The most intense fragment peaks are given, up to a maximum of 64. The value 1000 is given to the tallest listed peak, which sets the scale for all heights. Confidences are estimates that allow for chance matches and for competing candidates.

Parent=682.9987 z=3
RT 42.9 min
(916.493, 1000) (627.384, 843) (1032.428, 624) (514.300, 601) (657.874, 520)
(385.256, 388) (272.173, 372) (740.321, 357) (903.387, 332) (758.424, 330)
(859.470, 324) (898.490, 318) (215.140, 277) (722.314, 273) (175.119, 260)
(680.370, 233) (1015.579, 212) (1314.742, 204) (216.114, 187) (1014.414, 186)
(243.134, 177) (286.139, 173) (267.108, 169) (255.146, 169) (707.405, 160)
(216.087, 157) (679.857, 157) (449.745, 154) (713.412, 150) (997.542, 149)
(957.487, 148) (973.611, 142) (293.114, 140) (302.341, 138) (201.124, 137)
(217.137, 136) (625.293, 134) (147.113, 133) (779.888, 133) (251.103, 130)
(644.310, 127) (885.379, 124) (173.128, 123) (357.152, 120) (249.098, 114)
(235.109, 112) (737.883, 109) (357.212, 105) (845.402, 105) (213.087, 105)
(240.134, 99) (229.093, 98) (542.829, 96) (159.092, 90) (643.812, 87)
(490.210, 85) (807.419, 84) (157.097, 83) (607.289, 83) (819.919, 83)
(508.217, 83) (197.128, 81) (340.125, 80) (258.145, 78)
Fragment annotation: 175.119: y1 +R, 272.173: y2 +P, 385.256: y3 +L, 514.300: y4 +E, 627.384: y5 +I, 758.424: y6 +M, 859.470: y7 +T, 916.493: y8 +G, 267.108: b2 +EH, 625.293: b6, 740.321: b7 +D, 903.387: b8 +Y, 1032.428: b9 +E, 255.146: y2-NH3, 898.490: y8-H2O, 449.745: y8-H2O 2+, 997.542: y9-H2O, 249.098: b2-H2O, 508.217: b5-H2O, 607.289: b6-H2O, 722.314: b7-H2O, 885.379: b8-H2O, 1014.414: b9-H2O, 157.097: internal VG, 173.128: internal TV-CO, 201.124: internal TV, 215.140: internal IE-CO, 240.134: internal VGT-H2O, 243.134: internal IE, 258.145: internal VGT, 286.139: internal EVG, 293.114: internal YE
Peptide matches:
* EHGTTVDYEVGTMIELPR, 99%
Modifications: none
Theoretical neutral mass: 2045.9728 Da
Intensity explained: 66%
Backbone bonds with an ion: 13 of 17
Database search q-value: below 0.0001
Measured neutral mass: 2045.974 Da
Order not fixed by the main ion series: E1-H2, G3-V6

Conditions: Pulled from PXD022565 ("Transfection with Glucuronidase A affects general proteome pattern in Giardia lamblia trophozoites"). Taxon: Giardia duodenalis assemblage B. Recorded for this sample: strain: WBC6; material: trophozoites; genotype: wild type (untransfected); medium: modified TYI-S-33. The digest was prepared with trypsin. Instrument and fragmentation method: Q Exactive HF, HCD.